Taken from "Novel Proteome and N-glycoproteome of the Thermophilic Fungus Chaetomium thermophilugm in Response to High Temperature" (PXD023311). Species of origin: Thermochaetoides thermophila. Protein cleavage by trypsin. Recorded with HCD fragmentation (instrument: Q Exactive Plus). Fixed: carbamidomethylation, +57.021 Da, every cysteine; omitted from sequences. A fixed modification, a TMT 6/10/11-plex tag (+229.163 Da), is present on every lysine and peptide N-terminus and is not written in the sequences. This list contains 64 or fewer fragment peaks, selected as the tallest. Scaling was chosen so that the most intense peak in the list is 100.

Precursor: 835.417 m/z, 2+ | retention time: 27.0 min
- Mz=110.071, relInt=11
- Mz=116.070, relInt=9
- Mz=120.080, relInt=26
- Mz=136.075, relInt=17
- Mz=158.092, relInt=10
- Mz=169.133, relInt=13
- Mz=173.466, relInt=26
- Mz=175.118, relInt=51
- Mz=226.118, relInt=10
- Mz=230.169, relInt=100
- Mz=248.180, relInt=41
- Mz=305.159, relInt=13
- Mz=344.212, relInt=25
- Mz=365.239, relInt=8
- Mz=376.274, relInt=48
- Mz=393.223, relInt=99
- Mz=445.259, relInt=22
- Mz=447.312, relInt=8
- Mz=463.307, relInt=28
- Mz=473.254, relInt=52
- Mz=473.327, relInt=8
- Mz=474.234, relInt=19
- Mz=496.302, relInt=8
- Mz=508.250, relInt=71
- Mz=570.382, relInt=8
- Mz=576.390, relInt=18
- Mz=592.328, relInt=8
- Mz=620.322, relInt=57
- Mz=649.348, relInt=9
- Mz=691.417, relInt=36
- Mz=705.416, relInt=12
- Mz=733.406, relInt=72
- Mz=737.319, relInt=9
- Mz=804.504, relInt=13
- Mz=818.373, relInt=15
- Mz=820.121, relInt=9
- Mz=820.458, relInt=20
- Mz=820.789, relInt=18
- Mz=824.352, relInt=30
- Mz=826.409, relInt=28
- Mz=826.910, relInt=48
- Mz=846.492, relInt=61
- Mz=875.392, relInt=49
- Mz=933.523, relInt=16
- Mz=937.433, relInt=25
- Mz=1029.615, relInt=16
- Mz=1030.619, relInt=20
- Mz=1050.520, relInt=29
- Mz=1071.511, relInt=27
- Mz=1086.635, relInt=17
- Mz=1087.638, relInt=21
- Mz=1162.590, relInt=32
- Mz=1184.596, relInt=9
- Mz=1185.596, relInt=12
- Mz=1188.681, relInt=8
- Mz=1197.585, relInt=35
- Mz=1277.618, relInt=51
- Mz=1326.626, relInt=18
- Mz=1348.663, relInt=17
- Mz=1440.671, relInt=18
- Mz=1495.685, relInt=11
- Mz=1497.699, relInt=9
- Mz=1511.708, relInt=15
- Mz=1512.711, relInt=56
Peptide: NEFLLSNDDAFR
Match probability: 0.99
Formula: C71[13C]4H113N18[15N]O24
Explained intensity: 60%
Bonds covered: 10 of 11
Protein match: Uncharacterized protein (CTHT_0048650, G0SB26)
Position in protein: 134-145
Taxon: Chaetomium thermophilum
Neutral mass: 1668.819 Da
Order taken from the database: N7-D8
Interpreted peaks:
  120.080 immonium F
  158.092 y(1)-NH3
  175.118 y(1)
  230.169 tag ion
  305.159 y(2)-NH3
  344.212 b(1)
  393.223 y(3)
  445.259 a(2)
  473.254 b(2)
  508.250 y(4)
  592.328 a(3)
  620.322 b(3)
  705.416 a(4)
  733.406 b(4)
  737.319 y(6)
  824.352 y(7)
  826.409 prec-H2O++
  826.910 prec-NH3++
  846.492 b(5)
  933.523 b(6)
  937.433 y(8)
  1050.520 y(9)
  1162.590 b(8)
  1197.585 y(10)
  1277.618 b(9)
  1326.626 y(11)
  1348.663 b(10)